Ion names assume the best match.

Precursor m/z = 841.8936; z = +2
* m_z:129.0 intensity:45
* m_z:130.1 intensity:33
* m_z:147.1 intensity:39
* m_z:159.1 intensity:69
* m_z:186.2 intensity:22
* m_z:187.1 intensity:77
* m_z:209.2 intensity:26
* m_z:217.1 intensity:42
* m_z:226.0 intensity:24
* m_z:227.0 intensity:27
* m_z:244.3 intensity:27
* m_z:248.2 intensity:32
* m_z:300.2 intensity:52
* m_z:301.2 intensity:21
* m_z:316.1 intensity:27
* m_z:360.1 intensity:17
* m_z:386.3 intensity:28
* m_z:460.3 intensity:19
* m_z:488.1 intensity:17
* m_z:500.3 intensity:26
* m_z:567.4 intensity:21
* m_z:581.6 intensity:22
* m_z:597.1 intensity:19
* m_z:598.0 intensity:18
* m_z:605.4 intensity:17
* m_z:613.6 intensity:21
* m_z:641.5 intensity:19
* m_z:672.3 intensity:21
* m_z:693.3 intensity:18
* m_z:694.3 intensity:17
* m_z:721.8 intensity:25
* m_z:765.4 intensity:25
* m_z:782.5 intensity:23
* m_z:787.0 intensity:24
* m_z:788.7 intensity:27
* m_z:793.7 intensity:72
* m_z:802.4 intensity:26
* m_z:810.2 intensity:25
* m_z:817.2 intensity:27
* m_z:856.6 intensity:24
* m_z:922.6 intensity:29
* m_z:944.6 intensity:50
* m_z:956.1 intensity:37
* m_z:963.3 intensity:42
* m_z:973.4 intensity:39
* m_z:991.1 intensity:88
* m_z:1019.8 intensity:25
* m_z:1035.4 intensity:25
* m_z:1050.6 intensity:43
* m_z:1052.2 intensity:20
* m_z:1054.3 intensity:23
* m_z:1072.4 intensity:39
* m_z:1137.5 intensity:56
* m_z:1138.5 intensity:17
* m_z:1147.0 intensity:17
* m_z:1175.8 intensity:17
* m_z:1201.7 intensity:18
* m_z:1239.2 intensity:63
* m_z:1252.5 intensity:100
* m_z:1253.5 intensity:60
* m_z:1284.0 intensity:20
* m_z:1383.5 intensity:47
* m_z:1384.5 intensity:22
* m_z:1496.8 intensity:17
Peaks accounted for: 147.1: y1 +K, 605.4: y5, 963.3: y8 +TQE, 1050.6: y9 +S, 1137.5: y10 +S, 1252.5: y11 +D, 1383.5: y12 +M, 1496.8: y13 +L, 187.1: b2 +SV, 300.2: b3 +L, 129.0: y1-18, 159.1: a2, 1138.5: y10 iso1, 1253.5: y11 iso1, 1384.5: y12 iso1
Possible sequences:
1) SVLMDSSTQEEESIK (0.99)
Calculated monoisotopic mass: 1681.7716 Da; Matched intensity: 34%; Cleavages seen: 8 of 14; Protein's organism: Mus musculus; Neutral mass: 1681.773 Da

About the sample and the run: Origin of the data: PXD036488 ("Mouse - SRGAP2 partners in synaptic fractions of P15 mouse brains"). The sample was sourced from Mus musculus. Experimental condition: strain: Swiss; material: brain synaptic membrane fraction; time: postnatal day 15; extract: co-immunoprecipitation, on-bead tryptic digest. Proteolytic enzyme: trypsin. Acquisition details: instrument Orbitrap Fusion, fragmentation HCD. Fragment m/z values are accurate only to about 0.5.